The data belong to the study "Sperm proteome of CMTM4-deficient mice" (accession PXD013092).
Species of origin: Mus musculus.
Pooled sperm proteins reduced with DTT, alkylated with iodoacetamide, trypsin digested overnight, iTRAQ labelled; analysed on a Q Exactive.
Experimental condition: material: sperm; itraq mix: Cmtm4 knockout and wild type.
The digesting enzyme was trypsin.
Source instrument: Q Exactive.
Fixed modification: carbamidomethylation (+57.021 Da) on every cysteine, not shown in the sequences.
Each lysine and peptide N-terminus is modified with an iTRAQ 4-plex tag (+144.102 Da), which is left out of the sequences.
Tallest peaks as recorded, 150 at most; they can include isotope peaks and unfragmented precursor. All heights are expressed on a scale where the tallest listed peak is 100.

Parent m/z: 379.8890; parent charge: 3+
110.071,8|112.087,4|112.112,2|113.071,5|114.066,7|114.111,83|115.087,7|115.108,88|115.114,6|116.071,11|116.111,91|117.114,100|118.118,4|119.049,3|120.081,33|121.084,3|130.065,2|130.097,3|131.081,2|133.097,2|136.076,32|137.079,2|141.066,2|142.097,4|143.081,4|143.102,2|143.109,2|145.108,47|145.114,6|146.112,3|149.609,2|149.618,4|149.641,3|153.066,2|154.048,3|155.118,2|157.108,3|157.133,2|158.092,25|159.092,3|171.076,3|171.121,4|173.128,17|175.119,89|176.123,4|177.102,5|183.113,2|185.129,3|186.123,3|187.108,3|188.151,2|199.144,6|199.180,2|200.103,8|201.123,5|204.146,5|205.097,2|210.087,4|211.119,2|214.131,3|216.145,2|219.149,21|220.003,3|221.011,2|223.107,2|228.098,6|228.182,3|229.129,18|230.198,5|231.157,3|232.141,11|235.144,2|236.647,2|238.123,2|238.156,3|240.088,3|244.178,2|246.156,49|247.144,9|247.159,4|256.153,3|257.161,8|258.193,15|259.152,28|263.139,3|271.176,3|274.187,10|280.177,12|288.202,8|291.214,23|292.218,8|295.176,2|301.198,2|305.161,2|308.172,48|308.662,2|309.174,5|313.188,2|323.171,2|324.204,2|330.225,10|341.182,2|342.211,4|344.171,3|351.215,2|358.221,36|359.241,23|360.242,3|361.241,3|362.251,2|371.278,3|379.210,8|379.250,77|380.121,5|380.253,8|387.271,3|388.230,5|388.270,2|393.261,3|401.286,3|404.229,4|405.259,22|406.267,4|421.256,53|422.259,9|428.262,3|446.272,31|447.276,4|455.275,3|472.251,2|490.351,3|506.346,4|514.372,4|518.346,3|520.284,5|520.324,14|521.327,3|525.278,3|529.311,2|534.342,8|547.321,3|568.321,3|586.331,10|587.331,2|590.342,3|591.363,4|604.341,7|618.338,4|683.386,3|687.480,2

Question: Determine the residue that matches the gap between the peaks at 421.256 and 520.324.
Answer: Gap: 99.068 | Match: valine (V) | Residue mass: 99.068

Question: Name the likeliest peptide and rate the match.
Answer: NVPYVFVR
Probability: 99%
Lower-ranked matches: n/a

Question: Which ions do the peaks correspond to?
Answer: y(1) +R = 175.119, y(2) +V = 274.187, y(3) +F = 421.256, y(4) +V = 520.324, y(5) +Y = 683.386, b(1) +N = 259.152, b(2) +V = 358.221, b(3) +P = 455.275, b(4) +Y = 618.338, y(1)-H2O = 157.108, y(1)-NH3 = 158.092, y(2)-NH3 = 257.161, y(3)-NH3 = 404.229, a(1) = 231.157, a(2) = 330.225, a(4) = 590.342, immonium R-NH3 = 112.087, immonium F = 120.081, immonium Y = 136.076, intact tag = 145.108, tag reporter = 114.111, tag reporter = 115.108, tag reporter = 115.114, tag reporter = 116.111, tag reporter = 117.114, tag reporter+i = 118.118, immonium F+i = 121.084, immonium Y+i = 137.079, intact tag+i = 146.112, y(1)+i = 176.123, y(3)+i = 422.259, y(4)+i = 521.327

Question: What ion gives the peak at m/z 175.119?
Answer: At m/z 175.119 the ion is y(1), which denotes the last residue (R), charge 1+.

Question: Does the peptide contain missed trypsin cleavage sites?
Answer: None were missed.

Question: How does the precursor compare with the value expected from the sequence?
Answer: The error is -1.1 ppm relative to the theoretical m/z of 379.8894.

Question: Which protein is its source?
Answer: NHP2-like protein 1 (Snu13, Q9D0T1), residues 77 to 84.